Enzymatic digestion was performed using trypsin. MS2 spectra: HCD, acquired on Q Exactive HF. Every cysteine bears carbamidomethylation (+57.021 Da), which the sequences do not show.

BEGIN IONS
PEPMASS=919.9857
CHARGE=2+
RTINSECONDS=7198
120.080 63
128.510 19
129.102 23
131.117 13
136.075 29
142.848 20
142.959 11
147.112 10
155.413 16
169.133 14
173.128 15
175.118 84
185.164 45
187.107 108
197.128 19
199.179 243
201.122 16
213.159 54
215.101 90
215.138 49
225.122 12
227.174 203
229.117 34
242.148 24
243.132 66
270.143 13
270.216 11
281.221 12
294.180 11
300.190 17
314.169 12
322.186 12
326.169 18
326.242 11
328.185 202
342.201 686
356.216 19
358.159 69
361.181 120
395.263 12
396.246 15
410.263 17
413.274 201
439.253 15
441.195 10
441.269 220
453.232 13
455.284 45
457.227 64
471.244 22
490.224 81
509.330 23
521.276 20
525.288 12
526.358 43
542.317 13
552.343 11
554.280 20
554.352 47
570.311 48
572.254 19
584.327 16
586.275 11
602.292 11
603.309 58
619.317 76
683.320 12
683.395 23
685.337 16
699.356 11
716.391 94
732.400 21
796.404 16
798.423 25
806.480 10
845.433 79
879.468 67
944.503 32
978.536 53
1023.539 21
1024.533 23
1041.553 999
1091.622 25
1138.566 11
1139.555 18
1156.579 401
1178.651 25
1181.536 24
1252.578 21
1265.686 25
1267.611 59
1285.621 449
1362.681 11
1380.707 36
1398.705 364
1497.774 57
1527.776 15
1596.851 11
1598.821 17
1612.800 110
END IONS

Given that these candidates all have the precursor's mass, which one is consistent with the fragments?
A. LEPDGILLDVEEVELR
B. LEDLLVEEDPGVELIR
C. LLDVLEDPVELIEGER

The peptide is LLDVLEDPVELIEGER (C). Totals of matched b and y ions: 3 for A, 8 for B and 20 for C.

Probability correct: 0.99
Peaks accounted for:
y_9	1041.553
b_3	342.201
y_11	1285.621
y_10	1156.579
y_12	1398.705
a_2	199.179
b_4	441.269
b_2	227.174
LDV internal	328.185
a_4	413.274
y_3	361.181
y_14	1612.800
DV-CO internal	187.107
y_6	716.391
DV internal	215.101
y_1	175.118
y_4	490.224
y_7	845.433
LED internal	358.159
LE internal	243.132
DVLE internal	457.227
y_11-H2O	1267.611
y_5	603.309
y_13	1497.774
VL internal	213.159
LE-CO internal	215.138
b_5	554.352
VL-CO internal	185.164
VELI internal	455.284
a_5	526.358
LD internal	229.117
y_8	944.503
b_7	798.423
y_9-NH3	1024.533
b_6	683.395
y_9-H2O	1023.539
y_9(2+)	521.276
ELI internal	356.216
PV internal	197.128
y_10-NH3	1139.555
PVE internal	326.169
LD-CO internal	201.122
PVEL internal	439.253
PV-CO internal	169.133
LE-H2O internal	225.122
y_10-H2O	1138.566
y_5-NH3	586.275
EDPV internal	441.195